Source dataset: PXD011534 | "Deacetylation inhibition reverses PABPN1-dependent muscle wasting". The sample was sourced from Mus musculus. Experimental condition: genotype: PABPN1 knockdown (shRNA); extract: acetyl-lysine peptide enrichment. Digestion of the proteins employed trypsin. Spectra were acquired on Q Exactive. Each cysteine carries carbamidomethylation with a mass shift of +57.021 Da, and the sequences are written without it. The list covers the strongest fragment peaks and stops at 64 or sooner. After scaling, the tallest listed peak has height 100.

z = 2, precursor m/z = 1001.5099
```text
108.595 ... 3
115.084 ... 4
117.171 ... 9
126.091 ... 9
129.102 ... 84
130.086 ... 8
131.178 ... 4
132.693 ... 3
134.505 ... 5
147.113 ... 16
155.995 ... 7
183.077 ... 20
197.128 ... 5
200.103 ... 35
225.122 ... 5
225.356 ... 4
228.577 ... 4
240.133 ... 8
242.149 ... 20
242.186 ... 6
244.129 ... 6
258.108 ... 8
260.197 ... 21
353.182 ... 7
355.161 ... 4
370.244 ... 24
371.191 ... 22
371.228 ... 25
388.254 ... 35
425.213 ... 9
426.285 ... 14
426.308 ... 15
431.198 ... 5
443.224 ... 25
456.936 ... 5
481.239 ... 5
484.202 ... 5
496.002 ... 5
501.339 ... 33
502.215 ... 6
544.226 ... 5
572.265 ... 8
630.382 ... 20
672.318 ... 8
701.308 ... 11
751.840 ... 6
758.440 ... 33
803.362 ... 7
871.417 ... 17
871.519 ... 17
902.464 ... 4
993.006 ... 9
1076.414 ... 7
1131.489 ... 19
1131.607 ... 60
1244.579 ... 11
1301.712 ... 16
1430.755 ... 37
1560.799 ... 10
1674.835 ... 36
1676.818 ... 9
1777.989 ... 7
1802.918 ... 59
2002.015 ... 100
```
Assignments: 2002.02 -> precursor | 129.10 -> y1-H2O | 1131.61 -> y9 | 1802.92 -> y14 | 1430.76 -> y11 | 1674.84 -> y13 | 388.25 -> y3 | 200.10 -> b2 | 501.34 -> y4 | 758.44 -> y6 | 371.23 -> y3-NH3 | 443.22 -> b4 | 370.24 -> y3-H2O | 371.19 -> internal-EIQ | 260.20 -> y2 | 630.38 -> y5 | 183.08 -> b2-NH3 | 242.15 -> internal-IQ | 1131.49 -> b9 | 871.42 -> b7 | 871.52 -> y7 | 1301.71 -> y10 | 147.11 -> y1 | 701.31 -> b6 | 1244.58 -> b10 | 425.21 -> b4-H2O | 993.01 -> precursor-NH3^2 | 126.09 -> Imm-K(ac)-NH3 | 130.09 -> y1-NH3 | 258.11 -> internal-QE | 572.27 -> b5 | 353.18 -> internal-EIQ-H2O | 502.22 -> internal-KDEE | 244.13 -> internal-KD | 242.19 -> y2-H2O | 431.20 -> internal-EK(ac)M | 544.23 -> internal-DEEK(ac)
Proposed sequence: AQKDEEK(ac)MEIQEIQLK
Match probability: 99%
Elemental formula: C85H144N22O31S | Calculated mass: 2001.0089 Da | Precursor mass error: -1.8 ppm | Share of listed intensity explained: 84% | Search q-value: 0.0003 | Protein match: Tropomyosin alpha-1 chain (Tpm1, P58771) | Protein positions: 134-149 | Taxon: Mus musculus | Order not shown by the fragments: A1-Q2, M8-E9